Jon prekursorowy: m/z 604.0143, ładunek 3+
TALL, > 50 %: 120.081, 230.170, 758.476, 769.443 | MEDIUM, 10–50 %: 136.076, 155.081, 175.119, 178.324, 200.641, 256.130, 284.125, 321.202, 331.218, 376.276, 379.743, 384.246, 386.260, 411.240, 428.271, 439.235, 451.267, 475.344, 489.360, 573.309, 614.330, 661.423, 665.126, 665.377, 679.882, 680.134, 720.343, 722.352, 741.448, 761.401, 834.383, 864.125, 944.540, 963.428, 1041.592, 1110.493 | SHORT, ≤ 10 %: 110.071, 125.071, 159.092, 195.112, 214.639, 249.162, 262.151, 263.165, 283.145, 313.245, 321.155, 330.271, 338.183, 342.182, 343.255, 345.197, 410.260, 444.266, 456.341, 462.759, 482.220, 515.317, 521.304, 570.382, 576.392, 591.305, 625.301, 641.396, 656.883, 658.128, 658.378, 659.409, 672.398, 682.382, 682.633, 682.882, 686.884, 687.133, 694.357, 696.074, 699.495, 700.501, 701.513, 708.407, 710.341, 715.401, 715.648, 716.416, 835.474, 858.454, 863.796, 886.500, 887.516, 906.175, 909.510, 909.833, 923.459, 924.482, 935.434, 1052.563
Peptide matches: {"[+229.1629]-TPPPFPGEPWK[+229.1629]V": "firm"}
Formula: C83[13C]8H134N16[15N]2O20; Calculated mass: 1809.0231 Da; Error: -1.1 ppm; Matched intensity: 45%; Bonds covered: 8 of 11; Neutral mass: 1809.021 Da; Order taken from the database: P3-F5, K11-V12
Marked peaks:
120.08: imm. F
159.09: imm. W
230.17: intact tag
284.13: int. PGE
331.22: b1
342.18: int. PPF
379.74: y4 2+
410.26: b2-H2O
428.27: b2
439.24: int. PPPF
444.27: y5 2+
475.34: y2
521.30: y7 2+
625.30: int. PPFPGE
641.40: int. PWK[+229.1629]
661.42: y3
682.88: y10-H2O 2+
741.45: y4-NH3
758.48: y4
769.44: b5
887.52: y5
944.54: y6
1041.59: y7
1052.56: b8

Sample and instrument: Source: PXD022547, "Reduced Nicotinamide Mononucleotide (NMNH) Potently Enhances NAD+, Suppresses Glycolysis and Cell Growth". Biological source: Homo sapiens. Sample conditions: material: cultured cells. The proteins were cleaved with trypsin. Instrument and fragmentation method: Orbitrap Fusion Lumos, HCD.